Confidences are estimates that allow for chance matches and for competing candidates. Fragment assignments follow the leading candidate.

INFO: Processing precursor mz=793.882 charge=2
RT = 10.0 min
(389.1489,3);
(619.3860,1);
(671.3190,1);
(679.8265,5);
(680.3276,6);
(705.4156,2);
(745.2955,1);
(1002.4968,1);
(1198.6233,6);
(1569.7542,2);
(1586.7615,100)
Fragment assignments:
705.4156	y7
1002.4968	y9
1198.6233	y11
679.8265	y12++
389.1489	b3
745.2955	b6
671.3190	y12-NH3++
1586.7615	p
680.3276	y12++ isotope
Top hit: VEC(+57.02)PVC(+57.02)HSTVTAVK
Match confidence: 90%
Other candidates: none close
Protein's organism: Akkermansia muciniphila | Observed mass: 1585.749 Da | Stretches of unproven order: V1-E2, P4-V5, S8-K14

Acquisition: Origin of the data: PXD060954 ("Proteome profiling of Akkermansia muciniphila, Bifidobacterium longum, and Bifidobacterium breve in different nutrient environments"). The analysed material came from Akkermansia muciniphila ATCC BAA-835. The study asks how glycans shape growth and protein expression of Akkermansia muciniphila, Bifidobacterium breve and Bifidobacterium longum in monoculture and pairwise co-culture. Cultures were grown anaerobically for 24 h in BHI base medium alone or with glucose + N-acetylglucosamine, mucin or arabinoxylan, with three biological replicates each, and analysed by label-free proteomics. Sample conditions: strain: ATCC BAA-835; treatment: monoculture; medium: BHI base medium; material: cell pellet; time: 24 h. The proteins were cleaved with trypsin. The instrument was timsTOF Pro.